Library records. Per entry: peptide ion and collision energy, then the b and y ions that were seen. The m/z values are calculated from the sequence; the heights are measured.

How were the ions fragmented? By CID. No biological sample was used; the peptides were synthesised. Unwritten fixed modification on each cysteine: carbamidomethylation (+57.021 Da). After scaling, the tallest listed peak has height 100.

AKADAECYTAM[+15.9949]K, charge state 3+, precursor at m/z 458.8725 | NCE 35
136.092 3 b3++
147.113 4 y1
183.096 1 y3++
200.139 14 b2
233.620 9 y4++
271.176 3 b3
294.148 40 y2
315.152 26 y5++
365.185 38 y3
373.661 100 b7++
386.203 38 b4
395.167 53 y6++
466.233 62 y4
495.207 5 y8++
505.716 20 b9++
541.235 4 b10++
552.720 2 y9++
586.283 46 b6
588.239 10 y10++
614.752 17 b11++
629.296 92 y5
652.286 2 y11++
746.314 20 b7
789.327 20 y6
909.377 5 b8

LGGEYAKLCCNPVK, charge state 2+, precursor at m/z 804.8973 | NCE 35
343.234 17 y3
357.177 6 b4
360.190 3 b7++
416.732 3 b8++
457.277 14 y4
496.747 1 b9++
509.762 7 y8++
520.240 10 b5
545.281 10 y9++
576.762 5 b10++
591.277 17 b6
617.308 21 y5
626.812 38 y10++
633.784 18 b11++
682.310 17 b12++
691.334 12 y11++
719.372 48 b7
731.844 9 b13++
748.355 34 y13++
777.338 91 y6
832.456 42 b8
890.422 100 y7
992.487 21 b9
1018.517 69 y8
1089.554 55 y9
1152.518 8 b10
1252.618 19 y10
1266.561 43 b11
1381.660 2 y11
1462.682 16 b13

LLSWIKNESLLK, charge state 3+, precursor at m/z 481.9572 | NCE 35
227.175 8 b2
416.250 1 y7++
460.313 1 y4
472.792 3 y8++
565.832 4 y9++
609.348 100 y10++
665.890 14 y11++
703.398 1 y6